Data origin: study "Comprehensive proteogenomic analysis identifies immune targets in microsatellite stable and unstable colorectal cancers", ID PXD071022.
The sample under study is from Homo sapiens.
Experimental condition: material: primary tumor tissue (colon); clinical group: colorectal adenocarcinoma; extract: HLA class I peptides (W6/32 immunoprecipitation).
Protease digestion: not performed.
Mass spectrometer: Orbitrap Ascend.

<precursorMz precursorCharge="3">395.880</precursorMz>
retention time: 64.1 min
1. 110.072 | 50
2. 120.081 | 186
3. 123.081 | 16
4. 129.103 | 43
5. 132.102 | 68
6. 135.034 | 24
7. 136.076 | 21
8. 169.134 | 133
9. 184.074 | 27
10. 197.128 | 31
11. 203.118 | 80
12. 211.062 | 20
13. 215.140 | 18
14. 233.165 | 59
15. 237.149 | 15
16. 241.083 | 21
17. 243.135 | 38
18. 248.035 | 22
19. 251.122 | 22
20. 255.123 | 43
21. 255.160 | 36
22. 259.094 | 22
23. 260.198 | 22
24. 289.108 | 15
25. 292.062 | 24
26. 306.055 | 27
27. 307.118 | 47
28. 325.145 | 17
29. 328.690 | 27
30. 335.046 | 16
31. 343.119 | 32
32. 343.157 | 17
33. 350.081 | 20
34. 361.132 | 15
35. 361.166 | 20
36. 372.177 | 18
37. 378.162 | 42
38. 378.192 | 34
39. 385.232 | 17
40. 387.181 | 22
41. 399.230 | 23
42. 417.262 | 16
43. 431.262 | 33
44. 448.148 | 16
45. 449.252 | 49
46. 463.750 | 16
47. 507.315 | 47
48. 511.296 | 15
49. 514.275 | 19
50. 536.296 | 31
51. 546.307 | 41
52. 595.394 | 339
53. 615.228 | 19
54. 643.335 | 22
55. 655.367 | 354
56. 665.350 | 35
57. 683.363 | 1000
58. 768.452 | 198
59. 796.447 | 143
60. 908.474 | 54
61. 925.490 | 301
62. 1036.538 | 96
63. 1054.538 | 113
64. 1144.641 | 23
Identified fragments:
- immonium H, 110.072
- immonium F, 120.081
- y1, 132.102
- a2, 233.165
- EE-H2O internal, 241.083
- y2-H2O, 243.135
- EE internal, 259.094
- y3-H2O, 372.177
- b3, 417.262
- IREH internal, 536.296
- b4, 546.307
- a5, 655.367
- b5-H2O, 665.350
- b5, 683.363
- a6, 768.452
- b6, 796.447
- b7, 925.490
- b8, 1054.538
Potential peptides:
1. FIREHIEEL, 0.99
Monoisotopic mass: 1184.6190 Da
Cleavages seen: 6 of 8
Protein's organism: Homo sapiens
Residues the ladder does not order: F1-R3